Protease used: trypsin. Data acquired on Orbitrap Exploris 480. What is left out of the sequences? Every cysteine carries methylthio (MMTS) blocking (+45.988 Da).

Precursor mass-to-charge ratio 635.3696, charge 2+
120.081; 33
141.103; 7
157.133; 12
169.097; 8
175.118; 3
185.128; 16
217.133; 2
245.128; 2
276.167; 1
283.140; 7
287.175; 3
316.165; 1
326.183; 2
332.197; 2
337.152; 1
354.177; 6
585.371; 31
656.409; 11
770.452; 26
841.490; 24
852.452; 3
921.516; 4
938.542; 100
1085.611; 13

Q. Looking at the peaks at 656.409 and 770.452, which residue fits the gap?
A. The residue matching the gap of 114.043 is asparagine (N), residue mass 114.043.

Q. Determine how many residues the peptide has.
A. 12 residues.

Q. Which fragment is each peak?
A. 175.12 [y1 +R]; 276.17 [y2 +T]; 585.37 [y5 +PVI]; 656.41 [y6 +A]; 770.45 [y7 +N]; 841.49 [y8 +A]; 938.54 [y9 +P]; 1085.61 [y10 +F]; 185.13 [b2 +AL]; 332.20 [b3 +F]; 921.52 [y9-NH3]; 157.13 [a2]; 141.10 [internal PA-CO]; 169.10 [internal PA]; 217.13 [internal FP-CO]; 245.13 [internal FP]; 283.14 [internal PAN]; 316.17 [internal FPA]; 354.18 [internal PANA]; 120.08 [imm(F)]

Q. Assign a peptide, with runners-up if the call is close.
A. ALFPANAPVITR, 99%